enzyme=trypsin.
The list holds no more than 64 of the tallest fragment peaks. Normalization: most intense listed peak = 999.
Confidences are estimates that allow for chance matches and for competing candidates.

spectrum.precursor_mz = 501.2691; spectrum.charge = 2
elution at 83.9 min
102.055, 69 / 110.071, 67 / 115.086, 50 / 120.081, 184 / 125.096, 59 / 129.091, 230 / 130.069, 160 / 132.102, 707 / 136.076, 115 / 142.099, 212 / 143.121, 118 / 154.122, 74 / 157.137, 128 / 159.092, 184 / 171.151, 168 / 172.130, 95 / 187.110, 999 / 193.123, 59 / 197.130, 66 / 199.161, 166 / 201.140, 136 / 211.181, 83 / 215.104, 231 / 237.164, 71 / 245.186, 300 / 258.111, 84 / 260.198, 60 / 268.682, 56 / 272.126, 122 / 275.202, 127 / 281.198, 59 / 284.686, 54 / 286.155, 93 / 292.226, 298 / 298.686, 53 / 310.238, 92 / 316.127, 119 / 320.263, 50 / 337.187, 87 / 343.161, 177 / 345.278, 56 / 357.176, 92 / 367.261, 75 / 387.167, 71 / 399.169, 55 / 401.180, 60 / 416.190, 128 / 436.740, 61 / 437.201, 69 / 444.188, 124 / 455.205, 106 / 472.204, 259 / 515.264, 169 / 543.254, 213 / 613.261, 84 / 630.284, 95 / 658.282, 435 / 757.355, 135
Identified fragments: 132.102 y1, 245.186 y2, 215.104 b2, 272.126 b3, 343.161 b4, 472.204 b5, 658.282 b6, 757.355 b7, 187.110 a2, 630.284 a6, 258.111 internal-GAE, 286.155 internal-WV, 316.127 internal-EW, 357.176 internal-VGAE, 387.167 internal-AEW, 444.188 internal-GAEW, 102.055 E immonium, 159.092 W immonium
Best match: DVGAEWVIL - 99%
Formula: C47H72N10O14; Calculated monoisotopic mass: 1000.5229 Da; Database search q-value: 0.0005; Order not fixed by the main ion series: D1-V2